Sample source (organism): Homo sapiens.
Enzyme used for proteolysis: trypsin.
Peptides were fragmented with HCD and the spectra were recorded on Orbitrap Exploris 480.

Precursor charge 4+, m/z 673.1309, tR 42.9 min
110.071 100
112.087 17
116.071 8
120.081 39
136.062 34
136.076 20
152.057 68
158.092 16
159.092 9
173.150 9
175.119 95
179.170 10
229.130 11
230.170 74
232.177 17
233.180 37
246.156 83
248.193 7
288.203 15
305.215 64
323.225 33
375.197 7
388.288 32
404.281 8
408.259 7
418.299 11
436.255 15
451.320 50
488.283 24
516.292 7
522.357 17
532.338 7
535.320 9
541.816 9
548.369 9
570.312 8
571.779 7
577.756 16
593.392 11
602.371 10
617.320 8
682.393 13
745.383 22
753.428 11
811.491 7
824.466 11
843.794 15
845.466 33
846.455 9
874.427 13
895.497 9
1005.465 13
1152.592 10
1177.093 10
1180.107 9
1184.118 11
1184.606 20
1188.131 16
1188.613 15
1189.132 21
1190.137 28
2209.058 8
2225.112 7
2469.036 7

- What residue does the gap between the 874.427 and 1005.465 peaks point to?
  A residue mass of 131.040, that of methionine (M), matches the observed gap of 131.038.

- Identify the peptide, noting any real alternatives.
  [TMTpro]-K[TMTpro]EESLGK[TMTpro]MEQELEAR, 99%

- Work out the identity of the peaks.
  175.119,y1
246.156,y2
305.215,cleaved tag
488.283,y4
745.383,y6
112.087,imm R-NH3
158.092,y1-NH3
874.427,y7
1005.465,y8
229.130,y2-NH3
541.816,b4^2
617.320,y5
375.197,y3